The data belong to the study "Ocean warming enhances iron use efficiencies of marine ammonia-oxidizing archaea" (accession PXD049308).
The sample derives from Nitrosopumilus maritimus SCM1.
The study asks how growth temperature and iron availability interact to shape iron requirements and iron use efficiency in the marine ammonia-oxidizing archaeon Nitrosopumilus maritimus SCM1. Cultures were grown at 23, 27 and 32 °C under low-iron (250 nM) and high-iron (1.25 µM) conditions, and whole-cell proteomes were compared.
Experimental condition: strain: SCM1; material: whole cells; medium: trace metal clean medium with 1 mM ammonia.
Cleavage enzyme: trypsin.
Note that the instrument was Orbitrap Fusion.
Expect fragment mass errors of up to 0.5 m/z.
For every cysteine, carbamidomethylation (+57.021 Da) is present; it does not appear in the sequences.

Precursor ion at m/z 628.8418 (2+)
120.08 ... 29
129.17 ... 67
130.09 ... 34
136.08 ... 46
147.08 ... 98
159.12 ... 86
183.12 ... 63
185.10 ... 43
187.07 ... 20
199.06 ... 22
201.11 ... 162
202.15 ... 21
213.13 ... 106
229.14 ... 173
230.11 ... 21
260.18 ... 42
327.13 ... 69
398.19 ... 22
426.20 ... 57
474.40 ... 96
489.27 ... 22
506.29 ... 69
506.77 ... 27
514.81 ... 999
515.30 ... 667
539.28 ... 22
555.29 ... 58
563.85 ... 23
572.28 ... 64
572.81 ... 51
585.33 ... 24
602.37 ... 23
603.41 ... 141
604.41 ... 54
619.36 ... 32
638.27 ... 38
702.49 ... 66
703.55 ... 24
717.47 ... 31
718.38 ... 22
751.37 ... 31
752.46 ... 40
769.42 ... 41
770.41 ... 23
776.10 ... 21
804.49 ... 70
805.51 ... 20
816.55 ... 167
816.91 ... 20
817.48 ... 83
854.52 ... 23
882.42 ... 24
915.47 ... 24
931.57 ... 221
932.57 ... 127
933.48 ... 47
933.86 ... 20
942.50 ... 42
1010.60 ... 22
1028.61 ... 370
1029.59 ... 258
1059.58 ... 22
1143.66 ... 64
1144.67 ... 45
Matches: {"IDPDNVETLLK": "high"}
Modifications: none | Elemental formula: C55H93N13O20 | Monoisotopic mass: 1255.6660 Da | Precursor error: +2.4 ppm | Share of listed intensity explained: 59% | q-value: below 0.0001 | Protein match: Tetratricopeptide TPR_2 repeat protein (Nmar_0681, A9A488) | Position in protein: 65-75 | Measured neutral mass: 1255.669 Da
Annotated peaks:
120.08 ... 29 (n/a)
129.17 ... 67 (y1-H2O)
130.09 ... 34 (n/a)
136.08 ... 46 (n/a)
147.08 ... 98 (y1)
159.12 ... 86 (n/a)
183.12 ... 63 (n/a)
185.10 ... 43 (n/a)
187.07 ... 20 (n/a)
199.06 ... 22 (n/a)
201.11 ... 162 (a2)
202.15 ... 21 (n/a)
213.13 ... 106 (n/a)
229.14 ... 173 (b2)
230.11 ... 21 (n/a)
260.18 ... 42 (y2)
327.13 ... 69 (n/a)
398.19 ... 22 (n/a)
426.20 ... 57 (n/a)
474.40 ... 96 (y4)
489.27 ... 22 (n/a)
506.29 ... 69 (n/a)
506.77 ... 27 (n/a)
514.81 ... 999 (y9 2+)
515.30 ... 667 (n/a)
539.28 ... 22 (n/a)
555.29 ... 58 (b5)
563.85 ... 23 (n/a)
572.28 ... 64 (n/a)
572.81 ... 51 (n/a)
585.33 ... 24 (y5-H2O)
602.37 ... 23 (n/a)
603.41 ... 141 (y5)
604.41 ... 54 (y5 isotope)
619.36 ... 32 (n/a)
638.27 ... 38 (n/a)
702.49 ... 66 (y6)
703.55 ... 24 (y6 isotope)
717.47 ... 31 (n/a)
718.38 ... 22 (n/a)
751.37 ... 31 (n/a)
752.46 ... 40 (n/a)
769.42 ... 41 (n/a)
770.41 ... 23 (n/a)
776.10 ... 21 (n/a)
804.49 ... 70 (n/a)
805.51 ... 20 (n/a)
816.55 ... 167 (y7)
816.91 ... 20 (n/a)
817.48 ... 83 (n/a)
854.52 ... 23 (n/a)
882.42 ... 24 (n/a)
915.47 ... 24 (n/a)
931.57 ... 221 (y8)
932.57 ... 127 (y8 isotope)
933.48 ... 47 (n/a)
933.86 ... 20 (n/a)
942.50 ... 42 (n/a)
1010.60 ... 22 (y9-H2O)
1028.61 ... 370 (y9)
1029.59 ... 258 (y9 isotope)
1059.58 ... 22 (n/a)
1143.66 ... 64 (y10)
1144.67 ... 45 (y10 isotope)